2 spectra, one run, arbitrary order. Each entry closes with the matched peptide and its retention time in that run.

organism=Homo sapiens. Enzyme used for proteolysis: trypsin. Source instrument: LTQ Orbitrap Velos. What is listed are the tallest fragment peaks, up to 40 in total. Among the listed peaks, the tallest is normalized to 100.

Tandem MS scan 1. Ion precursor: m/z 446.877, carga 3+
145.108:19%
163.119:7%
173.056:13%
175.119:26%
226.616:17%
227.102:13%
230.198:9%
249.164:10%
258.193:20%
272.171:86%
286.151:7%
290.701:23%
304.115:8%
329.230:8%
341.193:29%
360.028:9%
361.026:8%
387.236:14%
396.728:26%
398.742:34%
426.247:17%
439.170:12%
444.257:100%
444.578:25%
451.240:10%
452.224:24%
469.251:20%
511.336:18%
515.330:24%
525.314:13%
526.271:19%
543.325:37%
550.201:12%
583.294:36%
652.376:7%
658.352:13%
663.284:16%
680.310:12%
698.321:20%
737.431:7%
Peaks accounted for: y(1) (175.12), y(2) (272.17), y(3) (439.17), b(1) (258.19), b(2) (387.24), b(3) (444.26), b(4) (543.33), b(5) (658.35), y(3)-H3PO4 (341.19), y(4)-H3PO4 (469.25), y(4)-NH3 (550.20), y(5)-H3PO4 (526.27), y(5)-NH3(2+) (304.12), y(6)-H3PO4 (583.29), y(7)-H3PO4 (698.32), b(3)-H2O (426.25), b(4)-H2O (525.31), a(1) (230.20), a(4) (515.33), DG internal (173.06), cleaved tag (145.11)
Candidate: [iTRAQ4plex]-LEGVDGGQS[Phospho]PR [almost certain]
RT (min): 31.8

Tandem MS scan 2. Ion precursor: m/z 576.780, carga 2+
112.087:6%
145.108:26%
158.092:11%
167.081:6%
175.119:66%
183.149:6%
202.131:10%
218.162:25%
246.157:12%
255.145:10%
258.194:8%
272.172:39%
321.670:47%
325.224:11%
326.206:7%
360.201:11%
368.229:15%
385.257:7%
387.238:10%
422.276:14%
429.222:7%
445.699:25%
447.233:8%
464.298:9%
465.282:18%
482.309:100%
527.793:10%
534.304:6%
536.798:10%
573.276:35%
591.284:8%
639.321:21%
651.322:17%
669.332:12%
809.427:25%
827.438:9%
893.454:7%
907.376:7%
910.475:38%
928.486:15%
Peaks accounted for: y(1) (175.12), y(3) (385.26), y(4) (482.31), b(1) (246.16), b(3) (360.20), b(4) (447.23), y(1)-NH3 (158.09), y(3)-NH3 (368.23), y(4)-H2O (464.30), y(4)-NH3 (465.28), y(9)-H3PO4 (809.43), b(4)-H2O (429.22), b(6)-H3PO4 (573.28), a(1) (218.16), precursor-H3PO4(2+) (527.79), imm(R-NH3) (112.09), cleaved tag (145.11)
Candidate: [iTRAQ4plex]-TGGSGS[Phospho]PPLR [highly likely]
RT (min): 15.1